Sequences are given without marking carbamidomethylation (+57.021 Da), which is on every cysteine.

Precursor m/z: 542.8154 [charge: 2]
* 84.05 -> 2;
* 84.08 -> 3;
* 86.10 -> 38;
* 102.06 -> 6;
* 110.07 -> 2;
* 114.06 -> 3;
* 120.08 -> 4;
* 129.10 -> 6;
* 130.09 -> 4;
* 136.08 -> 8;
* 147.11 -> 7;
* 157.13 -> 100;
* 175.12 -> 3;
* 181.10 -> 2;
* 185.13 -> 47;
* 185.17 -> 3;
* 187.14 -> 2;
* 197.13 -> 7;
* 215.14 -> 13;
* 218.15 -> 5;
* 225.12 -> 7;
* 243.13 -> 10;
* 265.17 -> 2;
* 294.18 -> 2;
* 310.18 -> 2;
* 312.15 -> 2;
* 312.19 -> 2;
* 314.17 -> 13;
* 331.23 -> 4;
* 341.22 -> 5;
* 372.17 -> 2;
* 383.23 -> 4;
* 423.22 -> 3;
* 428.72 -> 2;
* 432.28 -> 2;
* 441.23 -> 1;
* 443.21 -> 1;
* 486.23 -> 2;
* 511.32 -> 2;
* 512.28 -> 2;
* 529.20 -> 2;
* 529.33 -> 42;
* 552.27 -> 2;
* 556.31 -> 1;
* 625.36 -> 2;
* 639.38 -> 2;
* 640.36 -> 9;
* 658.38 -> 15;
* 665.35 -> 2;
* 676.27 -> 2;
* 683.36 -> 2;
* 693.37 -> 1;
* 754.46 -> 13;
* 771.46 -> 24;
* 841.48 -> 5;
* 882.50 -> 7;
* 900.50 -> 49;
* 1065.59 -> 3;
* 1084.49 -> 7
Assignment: AIELEPTLAK
Confidence: firm
Mods: none | Formula: C49H85N11O16 | Theoretical neutral mass: 1083.6176 Da | Error: -1.2 ppm | Explained intensity: 83% | Cleavages seen: 8 of 9 | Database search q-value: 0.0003 | Protein match: Protein SGT1 homolog B (SGT1B, Q9SUT5) | Position in protein: 62-71 | Species: Arabidopsis thaliana | Observed mass: 1083.616 Da | Order not shown by the fragments: A1-I2
Peak annotations: y1 at 147.11; y2 at 218.15; y3 at 331.23; y4 at 432.28; y5 at 529.33; y5++ at 265.17; y6 at 658.38; y7 at 771.46; y8 at 900.50; b2 at 185.13; b3 at 314.17; y1-H2O at 129.10; y1-NH3 at 130.09; y5-H2O at 511.32; y6-H2O at 640.36; y8-H2O at 882.50; a2 at 157.13; int(TL-CO) at 187.14; int(TL-H2O) at 197.13; int(TL) at 215.14; int(IE-H2O) at 225.12; int(IE) at 243.13; int(PTL-H2O) at 294.18; int(PTL) at 312.19; int(ELE) at 372.17; int(PTLA) at 383.23; int(LEPT) at 441.23; imm(E-H2O) at 84.05; imm(K-NH3) at 84.08; imm(L/I) at 86.10; imm(E) at 102.06

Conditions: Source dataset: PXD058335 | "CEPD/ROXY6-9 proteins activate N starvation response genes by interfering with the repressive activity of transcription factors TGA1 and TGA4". The sample was obtained from Arabidopsis thaliana. Sample conditions: strain: Col-0; material: root; treatment: biotin 150 µM, 1 h; extract: streptavidin pull-down of biotinylated proteins. Digestion was done with trypsin. Instrument: Q Exactive HF. Peaks come from MaxQuant's processed lists, in which most multiply charged fragments are given as 1+.